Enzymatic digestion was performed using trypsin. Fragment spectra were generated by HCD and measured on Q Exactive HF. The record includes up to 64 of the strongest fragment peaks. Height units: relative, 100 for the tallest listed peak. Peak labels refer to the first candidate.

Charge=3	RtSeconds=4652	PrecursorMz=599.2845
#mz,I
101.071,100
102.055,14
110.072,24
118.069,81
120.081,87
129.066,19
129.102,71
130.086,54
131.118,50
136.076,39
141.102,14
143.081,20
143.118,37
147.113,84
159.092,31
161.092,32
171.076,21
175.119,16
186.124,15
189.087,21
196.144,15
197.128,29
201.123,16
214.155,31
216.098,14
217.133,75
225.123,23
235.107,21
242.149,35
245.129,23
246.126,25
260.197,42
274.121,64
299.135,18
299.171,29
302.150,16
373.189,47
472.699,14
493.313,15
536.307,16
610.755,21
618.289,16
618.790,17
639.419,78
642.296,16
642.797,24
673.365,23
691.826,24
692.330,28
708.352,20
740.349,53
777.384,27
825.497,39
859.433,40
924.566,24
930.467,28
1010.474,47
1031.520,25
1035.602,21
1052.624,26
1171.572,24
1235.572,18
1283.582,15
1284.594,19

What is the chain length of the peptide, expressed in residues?
16 residues long.

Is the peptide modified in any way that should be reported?
Yes, the peptide bears oxidation on M7.

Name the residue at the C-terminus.
Lysine (K)

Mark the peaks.
imm. Q = 101.071, imm. E = 102.055, imm. H = 110.072, imm. F = 120.081, y1-H2O = 129.102, y1-NH3 = 130.086, y1 = 147.113, a2 = 161.092, b2-H2O = 171.076, b2 = 189.087, y2 = 260.197, b3-H2O = 299.135, internal PFG = 302.150, internal QPF = 373.189, y4 = 536.307, b6 = 618.289, y5 = 673.365, y12^2 = 691.826, y12^2 13C = 692.330, y13-CH4SO^2 = 708.352, y13^2 = 740.349, y7 = 859.433, y8 = 930.467, y9 = 1031.520, y11-CH4SO = 1171.572, y11 = 1235.572

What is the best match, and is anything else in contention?
TSQPFGM[+15.9949]TAGEHFELK - 0.99

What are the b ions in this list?
b2 and b6.

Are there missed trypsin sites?
No.